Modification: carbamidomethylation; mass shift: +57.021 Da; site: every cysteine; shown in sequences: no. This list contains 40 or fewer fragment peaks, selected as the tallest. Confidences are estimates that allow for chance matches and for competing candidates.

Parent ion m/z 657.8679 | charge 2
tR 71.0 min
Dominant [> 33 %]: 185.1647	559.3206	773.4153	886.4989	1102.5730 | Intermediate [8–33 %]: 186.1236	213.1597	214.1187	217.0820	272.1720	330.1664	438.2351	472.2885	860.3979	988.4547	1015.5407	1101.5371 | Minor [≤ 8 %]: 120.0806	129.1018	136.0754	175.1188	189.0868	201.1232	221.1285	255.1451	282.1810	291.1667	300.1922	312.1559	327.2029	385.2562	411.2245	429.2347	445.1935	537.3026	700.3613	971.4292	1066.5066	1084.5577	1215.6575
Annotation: 175.1188 is y1 +R, 272.1720 is y2 +P, 385.2562 is y3 +I, 472.2885 is y4 +S, 559.3206 is y5 +S, 773.4153 is y7 +DV, 886.4989 is y8 +L, 1015.5407 is y9 +E, 1102.5730 is y10 +S, 1215.6575 is y11 +L, 213.1597 is b2 +VL, 300.1922 is b3 +S, 429.2347 is b4 +E, 255.1451 is y2-NH3, 1084.5577 is y10-H2O, 282.1810 is b3-H2O, 411.2245 is b4-H2O, 185.1647 is a2, 189.0868 is internal SE-CO, 201.1232 is internal LS, 217.0820 is internal SE, 312.1559 is internal LSE-H2O, 330.1664 is internal LSE, 445.1935 is internal SELD
Candidate peptides: {"VLSELDVSSIPR": "99%"}
Modified residues: none
Calculated monoisotopic mass: 1313.7191 Da
Precursor error: +1.6 ppm
Explained intensity: 77%
Cleavages seen: 10 of 11
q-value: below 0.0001
Protein's organism: Pisum sativum
Precursor neutral mass: 1313.721 Da
Order taken from the database: D6-V7

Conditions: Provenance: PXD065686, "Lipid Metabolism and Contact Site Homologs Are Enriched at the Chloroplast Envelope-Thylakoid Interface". Source species: Lathyrus oleraceus. Sample conditions: material: chloroplast membrane fraction; extract: sucrose gradient membrane fraction, in-gel tryptic digest. Enzyme used for proteolysis: trypsin. The experiment used Orbitrap Eclipse as its mass spectrometer.